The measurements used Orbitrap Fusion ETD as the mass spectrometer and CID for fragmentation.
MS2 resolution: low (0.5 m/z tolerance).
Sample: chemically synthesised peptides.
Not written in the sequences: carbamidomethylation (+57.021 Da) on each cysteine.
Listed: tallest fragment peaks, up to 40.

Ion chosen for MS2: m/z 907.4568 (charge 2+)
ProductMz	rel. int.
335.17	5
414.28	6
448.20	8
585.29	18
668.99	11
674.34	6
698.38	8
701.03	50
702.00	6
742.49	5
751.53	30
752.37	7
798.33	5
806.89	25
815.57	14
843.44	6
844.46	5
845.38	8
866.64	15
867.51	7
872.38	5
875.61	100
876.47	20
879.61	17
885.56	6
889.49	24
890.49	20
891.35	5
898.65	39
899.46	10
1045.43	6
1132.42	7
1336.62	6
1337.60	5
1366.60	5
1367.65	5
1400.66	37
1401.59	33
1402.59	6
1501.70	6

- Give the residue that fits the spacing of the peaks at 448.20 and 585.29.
  The interval measures 137.09 and matches histidine (H), residue mass 137.06.

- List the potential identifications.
  AIQTPGNSSLM[Oxidation]LHLCR, 0.99

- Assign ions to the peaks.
  335.17 is y2, 414.28 is b4, 448.20 is y3, 585.29 is y4, 698.38 is y5, 701.03 is y12(2+), 742.49 is y13-H2O(2+), 751.53 is y13(2+), 815.57 is y14(2+), 845.38 is y6, 872.38 is y15(2+), 898.65 is prec-H2O(2+), 1045.43 is y8, 1132.42 is y9, 1366.60 is b13, 1367.65 is b13 13C, 1400.66 is y12, 1401.59 is y12 13C, 1501.70 is y13

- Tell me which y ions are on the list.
  y2, y3, y4, y5, y6, y8, y9, y12, y13, y14 and y15.

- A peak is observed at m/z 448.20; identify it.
  Ion: y3. m/z: 448.20. Corresponds to the last 3 residues (LCR), charge 1+.

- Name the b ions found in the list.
  b4 and b13.